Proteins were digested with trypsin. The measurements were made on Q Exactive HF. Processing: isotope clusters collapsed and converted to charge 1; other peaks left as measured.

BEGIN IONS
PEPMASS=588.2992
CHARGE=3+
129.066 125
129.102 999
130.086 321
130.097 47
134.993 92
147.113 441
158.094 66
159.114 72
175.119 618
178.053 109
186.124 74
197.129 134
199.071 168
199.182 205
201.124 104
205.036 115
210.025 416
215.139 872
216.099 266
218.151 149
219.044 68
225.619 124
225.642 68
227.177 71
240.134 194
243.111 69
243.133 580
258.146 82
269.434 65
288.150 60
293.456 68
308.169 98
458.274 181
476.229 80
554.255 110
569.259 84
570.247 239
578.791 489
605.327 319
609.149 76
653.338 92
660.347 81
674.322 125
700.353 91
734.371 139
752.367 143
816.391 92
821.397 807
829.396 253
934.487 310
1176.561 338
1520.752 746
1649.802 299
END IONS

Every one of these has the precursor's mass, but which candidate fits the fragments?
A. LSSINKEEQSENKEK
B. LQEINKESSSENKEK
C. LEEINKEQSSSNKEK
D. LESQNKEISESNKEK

D; LESQNKEISESNKEK.

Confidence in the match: 99%
Fragment annotation: 129.102 -> y1-H2O+, 130.086 -> y1-NH3+, 147.113 -> y1+, 201.124 -> int. IS, 215.139 -> a2+, 216.099 -> int. SQ, 243.111 -> int. QN, 243.133 -> b2+, 258.146 -> y2-H2O+, 554.255 -> b5-H2O+, 605.327 -> y5+, 653.338 -> y11++, 700.353 -> b6+, 734.371 -> y6+, 752.367 -> y13-NH3++, 816.391 -> y14-H2O++, 821.397 -> y7+, 829.396 -> b7+, 934.487 -> y8+, 1520.752 -> y13+, 1649.802 -> y14+